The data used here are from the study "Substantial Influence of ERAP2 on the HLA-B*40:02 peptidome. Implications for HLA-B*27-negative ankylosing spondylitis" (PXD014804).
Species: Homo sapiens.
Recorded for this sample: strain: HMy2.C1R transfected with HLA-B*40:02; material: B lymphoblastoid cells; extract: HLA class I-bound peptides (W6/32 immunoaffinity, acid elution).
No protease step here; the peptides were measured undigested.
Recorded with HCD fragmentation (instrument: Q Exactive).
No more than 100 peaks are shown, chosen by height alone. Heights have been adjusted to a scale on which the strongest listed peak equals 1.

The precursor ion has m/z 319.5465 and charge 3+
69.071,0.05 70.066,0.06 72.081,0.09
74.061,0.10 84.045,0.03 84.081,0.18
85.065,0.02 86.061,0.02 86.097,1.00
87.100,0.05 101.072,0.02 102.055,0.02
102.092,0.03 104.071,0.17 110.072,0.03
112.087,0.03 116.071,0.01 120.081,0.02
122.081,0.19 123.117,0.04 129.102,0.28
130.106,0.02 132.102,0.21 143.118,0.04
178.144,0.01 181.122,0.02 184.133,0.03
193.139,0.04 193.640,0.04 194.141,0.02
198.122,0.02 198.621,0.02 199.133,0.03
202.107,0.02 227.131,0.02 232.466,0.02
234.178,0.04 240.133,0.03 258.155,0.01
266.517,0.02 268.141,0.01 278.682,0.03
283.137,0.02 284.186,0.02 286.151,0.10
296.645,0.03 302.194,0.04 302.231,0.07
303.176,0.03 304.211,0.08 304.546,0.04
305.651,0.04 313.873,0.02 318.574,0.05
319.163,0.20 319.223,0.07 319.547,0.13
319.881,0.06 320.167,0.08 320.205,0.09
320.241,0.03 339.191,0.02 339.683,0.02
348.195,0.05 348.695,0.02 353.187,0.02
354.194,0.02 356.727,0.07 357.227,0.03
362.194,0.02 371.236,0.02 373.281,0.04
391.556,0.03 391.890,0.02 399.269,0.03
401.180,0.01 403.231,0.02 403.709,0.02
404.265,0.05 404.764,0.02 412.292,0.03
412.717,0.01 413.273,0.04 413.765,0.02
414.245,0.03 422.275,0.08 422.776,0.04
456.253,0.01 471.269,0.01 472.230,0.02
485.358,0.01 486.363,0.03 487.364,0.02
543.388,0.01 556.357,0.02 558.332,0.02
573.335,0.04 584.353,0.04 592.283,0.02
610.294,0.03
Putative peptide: REKGIKLL
Est. probability: 98%
Other contenders: none
Mods: none
Calculated monoisotopic mass: 955.6179 Da
Explained intensity: 43%
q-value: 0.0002
Precursor neutral mass: 955.618 Da
Order not shown by the fragments: R1-E2
Ion assignments:
- 84.045: immonium E-H2O
- 84.081: immonium K-NH3
- 86.097: immonium L/I
- 87.100: immonium L/I isotope
- 102.055: immonium E
- 112.087: immonium R-NH3
- 132.102: y1
- 198.621: b3-H2O++
- 227.131: b4-H2O++
- 258.155: a2
- 268.141: b2-H2O
- 286.151: b2
- 313.873: prec-NH3+++
- 319.547: prec+++
- 319.881: prec+++ isotope
- 356.727: b6++
- 357.227: b6++ isotope
- 373.281: y3
- 404.265: b7-H2O++
- 404.764: b7-H2O++ isotope
- 412.292: internal GIKL
- 413.273: b7++
- 414.245: b3
- 471.269: b4
- 486.363: y4
- 487.364: y4 isotope
- 543.388: y5
- 556.357: a5
- 584.353: b5